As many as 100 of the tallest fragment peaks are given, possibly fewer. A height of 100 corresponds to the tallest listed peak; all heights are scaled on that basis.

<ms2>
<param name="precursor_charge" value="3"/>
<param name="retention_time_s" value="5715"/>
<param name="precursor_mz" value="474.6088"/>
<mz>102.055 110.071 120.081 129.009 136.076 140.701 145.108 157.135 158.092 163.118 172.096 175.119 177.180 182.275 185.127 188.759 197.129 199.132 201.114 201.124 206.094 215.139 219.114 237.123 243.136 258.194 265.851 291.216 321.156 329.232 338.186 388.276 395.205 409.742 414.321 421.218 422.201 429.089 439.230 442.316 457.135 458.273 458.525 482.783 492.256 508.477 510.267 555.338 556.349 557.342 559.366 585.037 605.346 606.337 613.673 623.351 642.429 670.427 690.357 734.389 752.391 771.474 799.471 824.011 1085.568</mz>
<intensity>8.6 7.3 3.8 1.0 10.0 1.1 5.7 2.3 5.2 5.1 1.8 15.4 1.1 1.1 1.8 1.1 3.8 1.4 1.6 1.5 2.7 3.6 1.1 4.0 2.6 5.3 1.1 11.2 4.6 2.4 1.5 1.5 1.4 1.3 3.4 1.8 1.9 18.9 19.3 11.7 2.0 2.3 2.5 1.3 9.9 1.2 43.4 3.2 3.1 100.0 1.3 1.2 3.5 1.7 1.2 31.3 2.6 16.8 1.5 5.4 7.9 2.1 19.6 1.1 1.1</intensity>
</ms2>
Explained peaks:
- imm(E), 102.055
- imm(Y), 136.076
- intact tag, 145.108
- internal AL-28, 157.135
- y1-17, 158.092
- y1, 175.119
- internal AL, 185.127
- internal IE-28, 215.139
- internal IE, 243.136
- b1, 258.194
- y2-17, 321.156
- b2, 329.232
- y2, 338.186
- a3, 414.321
- y3-18, 421.218
- y3-17, 422.201
- y3, 439.230
- b3, 442.316
- y4-18, 492.256
- y4, 510.267
- b4, 557.342
- y5-18, 605.346
- y5, 623.351
- a5, 642.429
- b5, 670.427
- y6-18, 734.389
- y6, 752.391
- a6, 771.474
- b6, 799.471
Leading candidate: (itraq4)-LALDIEIATYR
Confidence in the match: 65%
Alternative assignments: (itraq4)-LALDLEIATYR 35%

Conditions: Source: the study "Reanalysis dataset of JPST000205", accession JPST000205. The biological material was derived from Homo sapiens. Experimental condition: strain: HCT116; material: cells; health: colorectal cancer; itraq mix: metastatic clone (116, 117) vs non-metastatic parent clone (114, 115). Proteolysis was carried out with trypsin. The measurements were made on LTQ Orbitrap Velos.